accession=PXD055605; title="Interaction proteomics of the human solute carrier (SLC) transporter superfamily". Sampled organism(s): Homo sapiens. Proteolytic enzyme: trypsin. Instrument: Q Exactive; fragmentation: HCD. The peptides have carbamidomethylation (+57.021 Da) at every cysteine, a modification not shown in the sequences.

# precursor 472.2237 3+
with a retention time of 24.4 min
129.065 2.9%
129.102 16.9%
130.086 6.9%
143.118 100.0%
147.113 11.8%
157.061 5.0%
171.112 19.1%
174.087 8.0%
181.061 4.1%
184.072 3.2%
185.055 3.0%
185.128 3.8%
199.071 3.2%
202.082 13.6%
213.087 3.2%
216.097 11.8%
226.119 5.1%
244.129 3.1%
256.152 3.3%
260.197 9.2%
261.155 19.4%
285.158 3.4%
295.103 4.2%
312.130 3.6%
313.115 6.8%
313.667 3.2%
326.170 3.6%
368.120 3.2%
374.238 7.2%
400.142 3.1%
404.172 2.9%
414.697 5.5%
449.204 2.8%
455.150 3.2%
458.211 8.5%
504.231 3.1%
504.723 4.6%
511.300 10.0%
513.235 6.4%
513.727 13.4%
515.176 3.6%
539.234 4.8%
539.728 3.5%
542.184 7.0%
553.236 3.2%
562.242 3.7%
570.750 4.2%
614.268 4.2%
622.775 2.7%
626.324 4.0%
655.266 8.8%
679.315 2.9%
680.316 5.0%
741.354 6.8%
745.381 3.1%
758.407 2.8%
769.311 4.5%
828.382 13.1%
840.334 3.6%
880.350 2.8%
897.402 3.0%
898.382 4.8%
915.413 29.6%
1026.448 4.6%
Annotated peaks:
mz,ion
147.113,y1
261.155,y2
374.238,y3
511.300,y4
256.152,y4 2+
626.324,y5
313.667,y5 2+
741.354,y6
828.382,y7
414.697,y7 2+
915.413,y8
458.211,y8 2+
622.775,y11 2+
679.315,y12 2+
171.112,b2
285.158,b3
129.102,y1-H2O
130.086,y1-NH3
244.129,y2-NH3
897.402,y8-H2O
898.382,y8-NH3
449.204,y8-H2O 2+
1026.448,y9-NH3
513.235,y9-H2O 2+
513.727,y9-NH3 2+
614.268,y11-NH3 2+
143.118,a2
174.087,int NS-CO
184.072,int NS-H2O
202.082,int NS
216.097,int SQ
368.120,int DDH
455.150,int SDDH
Peptide candidates:
1. GLNSQSSDDHLNK (prob. 99%)
Formula: C56H91N19O24 | Precursor error: +0.6 ppm | Explained intensity: 73% | Precursor neutral mass: 1413.649 Da | Residues the ladder does not order: S4-Q5